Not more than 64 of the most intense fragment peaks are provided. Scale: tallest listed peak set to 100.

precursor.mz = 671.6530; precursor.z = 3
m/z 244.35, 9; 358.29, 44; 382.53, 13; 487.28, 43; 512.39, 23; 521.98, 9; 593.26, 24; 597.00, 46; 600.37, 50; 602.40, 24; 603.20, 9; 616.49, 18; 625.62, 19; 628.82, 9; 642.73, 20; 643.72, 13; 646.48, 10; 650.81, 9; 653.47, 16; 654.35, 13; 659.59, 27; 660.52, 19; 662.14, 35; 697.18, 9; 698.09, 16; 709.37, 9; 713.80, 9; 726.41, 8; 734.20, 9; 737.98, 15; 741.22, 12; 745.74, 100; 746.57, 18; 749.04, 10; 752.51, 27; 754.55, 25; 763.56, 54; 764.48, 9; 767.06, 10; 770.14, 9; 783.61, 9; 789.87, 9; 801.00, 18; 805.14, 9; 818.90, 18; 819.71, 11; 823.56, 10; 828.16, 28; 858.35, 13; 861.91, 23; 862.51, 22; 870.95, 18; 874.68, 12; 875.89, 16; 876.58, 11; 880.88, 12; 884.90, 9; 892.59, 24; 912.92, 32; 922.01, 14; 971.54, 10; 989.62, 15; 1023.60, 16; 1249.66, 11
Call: GITWGEDTLM[Oxidation]EYLENPK at M+1
How sure: very likely
Molecular formula: C89H134N20O31S
Share of listed intensity explained: 29%
Measured neutral mass: 2011.937 Da (M+1 peak)
Fragment matches:
mz,ion
358.29,y3
487.28,y4
600.37,y5
625.62,b11^2
698.09,b12-18^2
754.55,b13-18^2
763.56,y6 or b13^2
818.90,b14-18^2
828.16,b14^2
870.95,y14^2
884.90,b15^2
892.59,y7
1249.66,b11

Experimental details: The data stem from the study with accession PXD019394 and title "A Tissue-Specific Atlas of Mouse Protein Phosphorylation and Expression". Species: Mus musculus. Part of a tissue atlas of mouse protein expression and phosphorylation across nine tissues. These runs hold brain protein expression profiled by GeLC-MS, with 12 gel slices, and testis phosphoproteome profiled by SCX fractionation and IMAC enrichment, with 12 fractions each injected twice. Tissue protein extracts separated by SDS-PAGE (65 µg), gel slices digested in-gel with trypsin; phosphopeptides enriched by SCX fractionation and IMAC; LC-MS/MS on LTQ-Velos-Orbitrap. Sample conditions: run type: fraction series; material: brain; extract: whole proteome, in-gel tryptic digest; fraction: 12. Cleavage enzyme: trypsin. Fragmentation method: CID. MS2 resolution: low (0.5 m/z tolerance).